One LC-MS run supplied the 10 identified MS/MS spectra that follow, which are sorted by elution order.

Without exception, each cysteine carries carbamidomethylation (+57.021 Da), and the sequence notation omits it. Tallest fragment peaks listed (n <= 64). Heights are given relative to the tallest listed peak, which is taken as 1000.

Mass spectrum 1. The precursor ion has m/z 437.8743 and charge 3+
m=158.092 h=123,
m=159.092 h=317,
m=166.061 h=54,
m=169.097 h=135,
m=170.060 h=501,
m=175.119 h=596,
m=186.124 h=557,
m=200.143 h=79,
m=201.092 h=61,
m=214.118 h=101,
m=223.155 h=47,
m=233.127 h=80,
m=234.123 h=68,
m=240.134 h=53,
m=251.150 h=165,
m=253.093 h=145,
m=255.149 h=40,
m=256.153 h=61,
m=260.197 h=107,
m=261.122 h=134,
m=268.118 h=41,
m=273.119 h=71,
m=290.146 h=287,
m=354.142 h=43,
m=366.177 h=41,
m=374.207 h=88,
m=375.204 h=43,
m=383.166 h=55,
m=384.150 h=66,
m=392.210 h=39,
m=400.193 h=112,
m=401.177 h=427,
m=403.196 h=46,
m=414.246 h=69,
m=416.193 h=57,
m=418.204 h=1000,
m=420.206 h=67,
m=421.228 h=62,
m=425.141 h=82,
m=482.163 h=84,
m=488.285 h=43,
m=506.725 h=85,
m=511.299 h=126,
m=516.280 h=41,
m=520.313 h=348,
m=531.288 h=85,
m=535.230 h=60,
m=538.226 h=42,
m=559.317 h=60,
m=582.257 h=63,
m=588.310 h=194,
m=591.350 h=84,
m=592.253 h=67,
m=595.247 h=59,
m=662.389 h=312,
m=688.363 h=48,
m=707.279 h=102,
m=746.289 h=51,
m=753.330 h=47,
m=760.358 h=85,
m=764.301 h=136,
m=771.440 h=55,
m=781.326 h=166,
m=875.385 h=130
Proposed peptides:
- WLHDGDGLQDR, confident
Annotation: 418.204 -> y3; 175.119 -> y1; 401.177 -> y3-NH3; 159.092 -> Imm-W; 290.146 -> y2; 588.310 -> y5; 781.326 -> b7; 251.150 -> internal LH; 253.093 -> internal HD; 875.385 -> y8; 158.092 -> y1-NH3; 400.193 -> y3-H2O; 760.358 -> y7; 506.725 -> y9++; 531.288 -> y4; 425.141 -> internal HDGD; 273.119 -> y2-NH3; 201.092 -> y3-NH3++; 753.330 -> a7; 223.155 -> internal LH-CO; 366.177 -> internal LHD

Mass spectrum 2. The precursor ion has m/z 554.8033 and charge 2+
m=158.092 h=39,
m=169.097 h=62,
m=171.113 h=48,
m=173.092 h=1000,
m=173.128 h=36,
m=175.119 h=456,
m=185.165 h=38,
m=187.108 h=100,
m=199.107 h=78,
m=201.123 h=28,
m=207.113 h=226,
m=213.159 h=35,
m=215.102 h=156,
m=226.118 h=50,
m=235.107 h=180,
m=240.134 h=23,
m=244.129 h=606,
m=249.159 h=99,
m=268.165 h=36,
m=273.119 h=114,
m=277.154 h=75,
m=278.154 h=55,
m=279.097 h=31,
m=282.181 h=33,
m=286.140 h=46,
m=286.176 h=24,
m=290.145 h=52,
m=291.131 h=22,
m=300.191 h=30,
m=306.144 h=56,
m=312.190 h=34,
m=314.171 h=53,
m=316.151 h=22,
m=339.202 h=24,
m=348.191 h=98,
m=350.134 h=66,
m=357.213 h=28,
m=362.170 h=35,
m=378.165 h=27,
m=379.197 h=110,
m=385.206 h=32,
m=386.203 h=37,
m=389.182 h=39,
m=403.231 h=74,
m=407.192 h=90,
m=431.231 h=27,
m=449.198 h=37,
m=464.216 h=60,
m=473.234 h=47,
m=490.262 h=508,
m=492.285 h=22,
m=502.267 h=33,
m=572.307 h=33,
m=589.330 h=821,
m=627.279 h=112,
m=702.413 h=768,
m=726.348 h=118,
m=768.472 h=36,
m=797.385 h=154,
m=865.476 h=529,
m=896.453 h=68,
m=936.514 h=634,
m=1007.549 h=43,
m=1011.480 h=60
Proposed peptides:
- TAAYLVSIDR, confident
Annotation: 173.092 -> b2; 589.330 -> y5; 702.413 -> y6; 936.514 -> y8; 244.129 -> b3; 865.476 -> y7; 490.262 -> y4; 175.119 -> y1; 207.113 -> internal AY-CO; 235.107 -> internal AY; 273.119 -> y2-NH3; 379.197 -> a4; 187.108 -> internal VS; 249.159 -> internal YL-CO; 348.191 -> internal AYL; 407.192 -> b4; 277.154 -> internal YL; 403.231 -> y3; 169.097 -> internal VS-H2O; 306.144 -> internal AAY; 290.145 -> y2; 226.118 -> b3-H2O; 473.234 -> y4-NH3; 1007.549 -> y9; 158.092 -> y1-NH3; 389.182 -> b4-H2O; 185.165 -> internal LV-CO; 386.203 -> y3-NH3; 173.128 -> internal SI-CO; 213.159 -> internal LV; 572.307 -> y5-NH3; 282.181 -> internal LVS-H2O; 502.267 -> b5-H2O; 300.191 -> internal LVS; 201.123 -> internal SI; 316.151 -> internal SID
Further peaks fit a co-eluting peptide: VDVAVYDAMK/2 at m/z 555.78, with 215.102 -> b2; 278.154 -> y2; 314.171 -> b3; 385.206 -> b4; 464.216 -> y4; 627.279 -> y5; 726.348 -> y6; 797.385 -> y7; 896.453 -> y8; 1011.480 -> y9

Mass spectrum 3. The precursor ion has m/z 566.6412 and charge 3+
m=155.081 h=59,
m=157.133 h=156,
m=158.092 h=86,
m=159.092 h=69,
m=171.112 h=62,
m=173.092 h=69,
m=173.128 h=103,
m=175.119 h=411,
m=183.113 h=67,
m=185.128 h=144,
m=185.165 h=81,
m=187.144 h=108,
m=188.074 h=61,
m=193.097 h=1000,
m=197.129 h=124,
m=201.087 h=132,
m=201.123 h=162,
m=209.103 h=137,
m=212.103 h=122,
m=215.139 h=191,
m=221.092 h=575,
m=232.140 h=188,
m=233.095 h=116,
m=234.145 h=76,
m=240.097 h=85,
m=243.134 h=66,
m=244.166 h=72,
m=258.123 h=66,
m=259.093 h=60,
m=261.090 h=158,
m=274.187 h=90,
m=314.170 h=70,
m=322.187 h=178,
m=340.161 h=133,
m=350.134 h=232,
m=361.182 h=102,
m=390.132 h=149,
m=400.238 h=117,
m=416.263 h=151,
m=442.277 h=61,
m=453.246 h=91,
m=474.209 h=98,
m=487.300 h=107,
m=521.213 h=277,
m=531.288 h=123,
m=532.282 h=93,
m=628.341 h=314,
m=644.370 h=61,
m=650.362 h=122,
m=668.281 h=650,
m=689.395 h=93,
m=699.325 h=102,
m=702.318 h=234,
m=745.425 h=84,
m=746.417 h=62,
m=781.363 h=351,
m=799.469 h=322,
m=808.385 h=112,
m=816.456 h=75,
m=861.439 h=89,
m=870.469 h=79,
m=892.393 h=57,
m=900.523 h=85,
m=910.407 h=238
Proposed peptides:
- IAEEQQVTPNQLLSK, fairly confident
Annotation: 799.469 -> y7; 157.133 -> a2; 185.128 -> b2; 400.238 -> y7++; 699.325 -> b6; 900.523 -> y8; 234.145 -> y2; 314.170 -> b3

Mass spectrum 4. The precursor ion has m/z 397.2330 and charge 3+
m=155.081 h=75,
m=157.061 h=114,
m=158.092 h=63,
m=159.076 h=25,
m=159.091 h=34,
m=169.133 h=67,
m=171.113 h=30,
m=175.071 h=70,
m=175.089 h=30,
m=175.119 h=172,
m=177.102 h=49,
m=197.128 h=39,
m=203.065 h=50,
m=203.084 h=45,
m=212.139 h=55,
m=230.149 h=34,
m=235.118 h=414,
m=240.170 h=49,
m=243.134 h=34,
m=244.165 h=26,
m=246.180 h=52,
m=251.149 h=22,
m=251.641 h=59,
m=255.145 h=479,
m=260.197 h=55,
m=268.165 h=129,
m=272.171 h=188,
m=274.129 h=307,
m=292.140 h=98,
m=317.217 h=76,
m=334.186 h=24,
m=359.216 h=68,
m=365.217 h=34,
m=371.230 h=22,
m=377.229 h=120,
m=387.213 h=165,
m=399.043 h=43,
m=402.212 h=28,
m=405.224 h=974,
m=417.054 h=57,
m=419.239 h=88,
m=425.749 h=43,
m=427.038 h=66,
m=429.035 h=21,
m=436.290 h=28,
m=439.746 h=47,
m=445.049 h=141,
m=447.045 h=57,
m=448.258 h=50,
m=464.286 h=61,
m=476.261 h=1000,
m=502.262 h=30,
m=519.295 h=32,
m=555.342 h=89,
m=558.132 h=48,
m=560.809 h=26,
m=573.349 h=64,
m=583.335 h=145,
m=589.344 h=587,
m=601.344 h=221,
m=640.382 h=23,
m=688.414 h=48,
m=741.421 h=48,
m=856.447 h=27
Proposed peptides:
- HPGIPVIGFPR, confident
Annotation: 476.261 -> y4; 405.224 -> b4; 589.344 -> y5; 255.145 -> y2-NH3; 235.118 -> b2; 274.129 -> b3-H2O; 601.344 -> b6; 272.171 -> y2; 175.119 -> y1; 387.213 -> b4-H2O; 583.335 -> b6-H2O; 268.165 -> internal PGI; 377.229 -> a4; 292.140 -> b3; 419.239 -> y3; 155.081 -> internal PG; 169.133 -> internal PV-CO; 573.349 -> a6; 158.092 -> y1-NH3; 464.286 -> internal PGIPV; 251.641 -> b5++; 688.414 -> y6; 197.128 -> internal PV; 365.217 -> internal PGIP; 171.113 -> internal GI; 402.212 -> y3-NH3

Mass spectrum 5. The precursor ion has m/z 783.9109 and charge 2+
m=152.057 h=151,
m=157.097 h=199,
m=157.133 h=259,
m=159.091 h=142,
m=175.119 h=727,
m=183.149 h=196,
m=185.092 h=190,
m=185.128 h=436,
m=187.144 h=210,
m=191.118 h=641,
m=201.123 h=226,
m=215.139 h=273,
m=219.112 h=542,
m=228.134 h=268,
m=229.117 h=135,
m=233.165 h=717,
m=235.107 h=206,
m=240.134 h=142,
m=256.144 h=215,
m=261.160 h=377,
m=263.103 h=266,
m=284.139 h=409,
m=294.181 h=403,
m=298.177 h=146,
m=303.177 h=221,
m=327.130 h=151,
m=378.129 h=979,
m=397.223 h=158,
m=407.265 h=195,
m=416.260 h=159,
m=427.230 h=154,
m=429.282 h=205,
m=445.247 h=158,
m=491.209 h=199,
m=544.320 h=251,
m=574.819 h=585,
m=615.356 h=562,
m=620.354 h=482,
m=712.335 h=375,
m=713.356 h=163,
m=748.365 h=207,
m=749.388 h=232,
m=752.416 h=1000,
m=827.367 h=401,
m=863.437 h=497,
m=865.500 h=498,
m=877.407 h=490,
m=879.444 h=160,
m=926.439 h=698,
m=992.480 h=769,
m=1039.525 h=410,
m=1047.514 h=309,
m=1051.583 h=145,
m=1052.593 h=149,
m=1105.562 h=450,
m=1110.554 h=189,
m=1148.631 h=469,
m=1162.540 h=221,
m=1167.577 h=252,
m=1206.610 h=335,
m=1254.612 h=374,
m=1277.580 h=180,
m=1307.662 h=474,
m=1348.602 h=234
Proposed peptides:
- VGFDPWLHAAGQIR, confident
Annotation: 752.416 -> y7; 175.119 -> y1; 574.819 -> y10++; 615.356 -> y6; 865.500 -> y8; 1148.631 -> y10; 544.320 -> y5; 157.097 -> b2; 416.260 -> y3; 397.223 -> internal PWL; 1052.593 -> y9 isotope; 1051.583 -> y9; 159.091 -> Imm-W
Further peaks fit a co-eluting peptide: LFTTLENEGFIQR/2 at m/z 784.41, with 261.160 -> b2; 303.177 -> y2; 620.354 -> y5; 749.388 -> y6; 863.437 -> y7; 992.480 -> y8; 1105.562 -> y9; 1206.610 -> y10; 1307.662 -> y11

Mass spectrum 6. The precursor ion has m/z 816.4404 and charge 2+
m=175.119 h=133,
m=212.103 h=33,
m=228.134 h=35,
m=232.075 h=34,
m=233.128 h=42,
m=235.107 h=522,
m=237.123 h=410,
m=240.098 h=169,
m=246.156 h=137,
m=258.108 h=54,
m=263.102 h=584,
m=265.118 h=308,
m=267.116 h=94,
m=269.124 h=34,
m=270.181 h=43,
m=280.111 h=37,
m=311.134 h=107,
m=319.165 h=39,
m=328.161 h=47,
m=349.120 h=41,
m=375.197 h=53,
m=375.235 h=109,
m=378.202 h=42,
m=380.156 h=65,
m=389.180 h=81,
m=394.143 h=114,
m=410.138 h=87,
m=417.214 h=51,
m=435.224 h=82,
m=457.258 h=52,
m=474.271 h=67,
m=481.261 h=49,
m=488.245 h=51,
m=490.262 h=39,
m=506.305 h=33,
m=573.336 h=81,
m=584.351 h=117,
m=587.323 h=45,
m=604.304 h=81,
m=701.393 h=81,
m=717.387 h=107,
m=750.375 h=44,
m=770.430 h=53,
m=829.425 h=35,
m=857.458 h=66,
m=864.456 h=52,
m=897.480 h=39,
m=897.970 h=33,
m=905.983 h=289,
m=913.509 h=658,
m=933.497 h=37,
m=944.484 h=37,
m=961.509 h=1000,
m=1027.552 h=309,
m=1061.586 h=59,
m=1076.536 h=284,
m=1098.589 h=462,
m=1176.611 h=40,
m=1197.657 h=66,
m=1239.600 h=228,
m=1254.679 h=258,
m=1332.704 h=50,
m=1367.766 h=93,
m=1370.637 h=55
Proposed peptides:
- TYLGVANPVLNDLSR, confident
Annotation: 913.509 -> y8; 1098.589 -> y10; 237.123 -> a2; 1027.552 -> y9; 265.118 -> b2; 1254.679 -> y12; 175.119 -> y1; 375.235 -> y3; 717.387 -> y6; 1367.766 -> y13; 435.224 -> b4; 604.304 -> y5; 1197.657 -> y11; 457.258 -> y8++; 417.214 -> b4-H2O; 587.323 -> b6-H2O; 270.181 -> internal LGV; 378.202 -> b3; 490.262 -> y4; 897.480 -> b9-H2O; 228.134 -> internal GVA
Further peaks fit a co-eluting peptide: DFMYDPYQVVEAR/2 at m/z 816.87, with 246.156 -> y2; 263.102 -> b2; 375.197 -> y3; 394.143 -> b3; 573.336 -> y5; 701.393 -> y6; 864.456 -> y7; 961.509 -> y8; 1076.536 -> y9; 1239.600 -> y10; 1370.637 -> y11

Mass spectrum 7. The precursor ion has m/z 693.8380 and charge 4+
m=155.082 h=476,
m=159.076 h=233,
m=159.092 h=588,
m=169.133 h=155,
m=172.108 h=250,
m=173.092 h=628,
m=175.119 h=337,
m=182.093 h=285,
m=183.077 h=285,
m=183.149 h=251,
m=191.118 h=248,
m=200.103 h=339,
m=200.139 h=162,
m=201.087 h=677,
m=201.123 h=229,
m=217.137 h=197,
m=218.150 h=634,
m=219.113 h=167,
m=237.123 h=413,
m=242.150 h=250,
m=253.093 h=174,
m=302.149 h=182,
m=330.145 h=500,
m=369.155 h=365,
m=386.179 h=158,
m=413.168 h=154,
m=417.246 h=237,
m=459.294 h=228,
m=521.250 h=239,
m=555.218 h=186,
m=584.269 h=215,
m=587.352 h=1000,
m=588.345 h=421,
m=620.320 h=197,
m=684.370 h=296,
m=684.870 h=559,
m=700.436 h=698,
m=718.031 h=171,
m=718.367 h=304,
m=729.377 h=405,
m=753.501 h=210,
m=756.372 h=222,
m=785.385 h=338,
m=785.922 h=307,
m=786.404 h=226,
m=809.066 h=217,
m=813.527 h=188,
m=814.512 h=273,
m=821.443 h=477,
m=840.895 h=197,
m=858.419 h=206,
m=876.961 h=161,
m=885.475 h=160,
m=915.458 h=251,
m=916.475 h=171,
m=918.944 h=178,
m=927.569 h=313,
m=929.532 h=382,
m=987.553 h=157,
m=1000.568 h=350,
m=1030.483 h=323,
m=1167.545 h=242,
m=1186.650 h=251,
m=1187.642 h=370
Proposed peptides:
- EAFASDARFPGETILHDWPDEAVAK, fairly confident
Annotation: 201.087 -> b2; 218.150 -> y2; 173.092 -> a2; 159.092 -> Imm-W; 330.145 -> b3-H2O; 729.377 -> y7; 785.385 -> y21+++; 1030.483 -> y9; 718.367 -> y19+++ isotope; 183.077 -> b2-H2O; 915.458 -> y8; 242.150 -> internal AVA; 1167.545 -> y10; 201.123 -> y2-NH3; 756.372 -> y20+++; 809.066 -> y22+++; 302.149 -> internal FPG; 718.031 -> y19+++; 200.139 -> y2-H2O; 413.168 -> internal PDEA

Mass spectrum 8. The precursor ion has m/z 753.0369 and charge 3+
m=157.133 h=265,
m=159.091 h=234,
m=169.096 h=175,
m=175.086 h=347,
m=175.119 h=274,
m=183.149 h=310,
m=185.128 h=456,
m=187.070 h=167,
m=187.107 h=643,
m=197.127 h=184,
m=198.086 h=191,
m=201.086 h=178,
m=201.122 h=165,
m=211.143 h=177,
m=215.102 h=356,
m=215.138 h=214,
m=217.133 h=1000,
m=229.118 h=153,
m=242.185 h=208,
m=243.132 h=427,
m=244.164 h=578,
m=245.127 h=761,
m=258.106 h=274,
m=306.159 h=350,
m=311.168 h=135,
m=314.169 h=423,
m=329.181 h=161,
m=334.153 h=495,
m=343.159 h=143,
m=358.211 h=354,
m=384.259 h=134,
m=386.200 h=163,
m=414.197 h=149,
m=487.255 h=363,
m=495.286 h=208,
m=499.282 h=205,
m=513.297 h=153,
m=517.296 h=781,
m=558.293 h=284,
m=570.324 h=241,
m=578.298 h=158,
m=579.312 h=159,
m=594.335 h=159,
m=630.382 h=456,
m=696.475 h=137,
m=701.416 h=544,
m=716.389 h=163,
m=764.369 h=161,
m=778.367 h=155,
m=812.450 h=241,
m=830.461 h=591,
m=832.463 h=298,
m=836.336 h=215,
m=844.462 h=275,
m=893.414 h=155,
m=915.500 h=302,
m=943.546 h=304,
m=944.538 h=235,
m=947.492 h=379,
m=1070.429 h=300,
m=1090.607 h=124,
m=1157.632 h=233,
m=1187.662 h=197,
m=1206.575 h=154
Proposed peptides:
- FWMGEQGYAPFLEALKAGEI, fairly confident
Annotation: 517.296 -> y5; 830.461 -> y8; 701.416 -> y7; 334.153 -> b2; 630.382 -> y6; 243.132 -> y2-H2O; 314.169 -> internal LEA; 487.255 -> internal PFLE; 358.211 -> internal PFL; 306.159 -> a2; 943.546 -> y9; 1070.429 -> b9; 558.293 -> internal PFLEA; 258.106 -> internal AGE; 812.450 -> y8-H2O; 159.091 -> Imm-W; 836.336 -> b7; 499.282 -> y5-H2O; 1187.662 -> y11; 386.200 -> internal KAGE; 594.335 -> y11++; 384.259 -> internal ALKA; 1090.607 -> y10

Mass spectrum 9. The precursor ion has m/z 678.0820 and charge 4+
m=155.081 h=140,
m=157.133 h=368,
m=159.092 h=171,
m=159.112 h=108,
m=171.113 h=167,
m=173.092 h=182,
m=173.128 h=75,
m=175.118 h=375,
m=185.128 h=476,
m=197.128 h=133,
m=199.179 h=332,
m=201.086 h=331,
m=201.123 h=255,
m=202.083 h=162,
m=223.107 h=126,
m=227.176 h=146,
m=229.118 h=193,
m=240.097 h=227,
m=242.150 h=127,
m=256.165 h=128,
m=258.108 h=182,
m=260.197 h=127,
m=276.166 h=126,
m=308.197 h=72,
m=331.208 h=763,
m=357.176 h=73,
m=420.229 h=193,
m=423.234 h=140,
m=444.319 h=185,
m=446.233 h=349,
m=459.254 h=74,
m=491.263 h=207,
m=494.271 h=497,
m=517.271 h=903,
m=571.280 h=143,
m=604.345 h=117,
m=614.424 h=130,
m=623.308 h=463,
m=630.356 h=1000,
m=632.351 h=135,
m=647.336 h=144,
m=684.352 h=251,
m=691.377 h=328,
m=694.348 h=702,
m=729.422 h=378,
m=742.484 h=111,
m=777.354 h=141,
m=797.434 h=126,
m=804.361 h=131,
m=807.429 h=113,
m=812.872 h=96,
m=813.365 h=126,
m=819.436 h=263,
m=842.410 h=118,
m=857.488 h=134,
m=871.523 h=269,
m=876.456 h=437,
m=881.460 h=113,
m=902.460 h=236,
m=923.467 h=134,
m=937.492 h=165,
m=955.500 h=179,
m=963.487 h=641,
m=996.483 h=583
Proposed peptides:
- YSFDQGAEADRLEAAVEQVLADGVR, fairly confident
Annotation: 630.356 -> y6; 517.271 -> y5; 331.208 -> y3; 729.422 -> y7; 175.118 -> y1; 446.233 -> y4; 240.097 -> internal GAE-H2O; 258.108 -> internal GAE; 857.488 -> y8; 242.150 -> internal AAV; 223.107 -> a2; 357.176 -> internal VEQ
Further peaks fit a co-eluting peptide: LAAEEGILTGISGGASLAAAMK/3 at m/z 677.70, with 185.128 -> b2; 256.165 -> b3; 420.229 -> y4; 491.263 -> y5; 604.345 -> y6; 684.352 -> b7; 691.377 -> y7; 797.434 -> b8; 819.436 -> y9; 876.456 -> y10; 955.500 -> b10; 963.487 -> y11

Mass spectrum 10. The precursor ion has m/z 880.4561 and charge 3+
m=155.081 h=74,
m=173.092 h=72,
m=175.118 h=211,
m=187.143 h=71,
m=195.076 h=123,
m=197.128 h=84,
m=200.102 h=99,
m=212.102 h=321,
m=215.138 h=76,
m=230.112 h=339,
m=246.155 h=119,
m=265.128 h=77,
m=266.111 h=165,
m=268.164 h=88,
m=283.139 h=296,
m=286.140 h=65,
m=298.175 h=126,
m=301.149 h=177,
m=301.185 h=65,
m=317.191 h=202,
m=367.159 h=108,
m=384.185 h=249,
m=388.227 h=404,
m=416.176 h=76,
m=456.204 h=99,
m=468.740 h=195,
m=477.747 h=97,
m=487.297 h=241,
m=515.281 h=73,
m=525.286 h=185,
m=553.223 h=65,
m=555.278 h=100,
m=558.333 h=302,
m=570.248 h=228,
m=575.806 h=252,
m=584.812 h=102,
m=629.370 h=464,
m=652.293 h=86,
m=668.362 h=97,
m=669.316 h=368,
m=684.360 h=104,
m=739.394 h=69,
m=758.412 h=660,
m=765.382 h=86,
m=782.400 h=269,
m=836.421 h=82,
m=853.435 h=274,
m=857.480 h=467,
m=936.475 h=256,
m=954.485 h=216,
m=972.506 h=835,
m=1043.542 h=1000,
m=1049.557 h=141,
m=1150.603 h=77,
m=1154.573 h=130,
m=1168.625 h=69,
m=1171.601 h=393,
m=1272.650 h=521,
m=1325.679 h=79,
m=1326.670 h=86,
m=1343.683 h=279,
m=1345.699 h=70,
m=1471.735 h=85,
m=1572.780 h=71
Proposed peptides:
- NPATGEVLATLTQATQADVEAAVAAAR, confident
Annotation: 1043.542 -> y11; 972.506 -> y10; 758.412 -> y8; 1272.650 -> y13; 857.480 -> y9; 629.370 -> y7; 388.227 -> y4; 1171.601 -> y12; 669.316 -> b7; 230.112 -> internal TQ; 212.102 -> b2; 558.333 -> y6; 283.139 -> b3; 1343.683 -> y14; 853.435 -> b9; 782.400 -> b8; 936.475 -> b10-H2O; 384.185 -> b4; 487.297 -> y5; 570.248 -> b6; 954.485 -> b10; 175.118 -> y1; 317.191 -> y3; 301.149 -> internal TQA; 266.111 -> b3-NH3; 1049.557 -> b11-H2O; 1154.573 -> y12-NH3; 195.076 -> b2-NH3; 246.155 -> y2; 367.159 -> b4-NH3; 555.278 -> internal PATGEV; 200.102 -> internal QA; 456.204 -> internal PATGE; 477.747 -> y10-H2O++; 652.293 -> b7-NH3; 1326.670 -> y14-NH3; 765.382 -> b8-NH3; 1471.735 -> y15; 197.128 -> internal TL-H2O; 1325.679 -> y14-H2O; 1150.603 -> b12-H2O; 265.128 -> b3-H2O; 215.138 -> internal TL; 416.176 -> internal TQAD; 155.081 -> internal AT-H2O; 173.092 -> internal AT; 1572.780 -> y16; 187.143 -> internal TL-CO; 1168.625 -> b12; 286.140 -> internal GEV; 553.223 -> b6-NH3

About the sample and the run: The study's record names Alteromonas macleodii and Ruegeria pomeroyi DSS-3. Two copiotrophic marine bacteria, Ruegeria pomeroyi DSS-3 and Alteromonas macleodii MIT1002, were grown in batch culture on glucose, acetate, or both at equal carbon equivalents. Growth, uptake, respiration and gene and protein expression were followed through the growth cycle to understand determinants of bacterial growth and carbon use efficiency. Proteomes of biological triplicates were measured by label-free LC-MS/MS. The sample: strain: DSS-3; material: cells; medium: glucose + acetate. Cleavage enzyme: trypsin. Instrument = Orbitrap Fusion.